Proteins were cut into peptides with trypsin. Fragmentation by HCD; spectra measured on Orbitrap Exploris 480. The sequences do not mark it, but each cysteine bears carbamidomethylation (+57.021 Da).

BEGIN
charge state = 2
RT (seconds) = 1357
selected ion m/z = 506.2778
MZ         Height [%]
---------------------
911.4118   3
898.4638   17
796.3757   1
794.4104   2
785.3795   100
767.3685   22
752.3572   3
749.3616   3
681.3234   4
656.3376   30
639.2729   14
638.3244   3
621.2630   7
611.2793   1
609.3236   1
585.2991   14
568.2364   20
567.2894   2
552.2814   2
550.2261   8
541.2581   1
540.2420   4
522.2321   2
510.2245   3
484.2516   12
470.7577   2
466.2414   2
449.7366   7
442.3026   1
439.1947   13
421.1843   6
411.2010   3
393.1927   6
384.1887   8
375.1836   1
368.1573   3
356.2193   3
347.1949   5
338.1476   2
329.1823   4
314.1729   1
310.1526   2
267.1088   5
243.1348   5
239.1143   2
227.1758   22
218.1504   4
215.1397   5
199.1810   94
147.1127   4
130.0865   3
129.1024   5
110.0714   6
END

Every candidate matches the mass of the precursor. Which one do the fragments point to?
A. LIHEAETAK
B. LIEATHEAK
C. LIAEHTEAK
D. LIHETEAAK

LIEATHEAK, choice B. Count of matched b and y ions: 8 for A, 13 for B, 10 for C and 8 for D.

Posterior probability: 99%
Assignments: 110.0714 [H immonium] | 129.1024 [y1-18] | 130.0865 [y1-17] | 147.1127 [y1] | 199.1810 [a2] | 215.1397 [internal IE-28] | 218.1504 [y2] | 227.1758 [b2] | 239.1143 [internal TH] | 243.1348 [internal IE] | 267.1088 [internal HE] | 310.1526 [internal ATH] | 314.1729 [internal IEA] | 329.1823 [y3-18] | 338.1476 [internal HEA] | 347.1949 [y3] | 356.2193 [b3] | 368.1573 [internal THE] | 384.1887 [y7-18(2+)] | 393.1927 [y7(2+)] | 439.1947 [internal EATH] | 449.7366 [y8(2+)] | 466.2414 [y4-18] | 484.2516 [y4] | 567.2894 [y5-18] | 585.2991 [y5] | 638.3244 [y6-18] | 656.3376 [y6] | 767.3685 [y7-18] | 785.3795 [y7] | 794.4104 [b7] | 898.4638 [y8]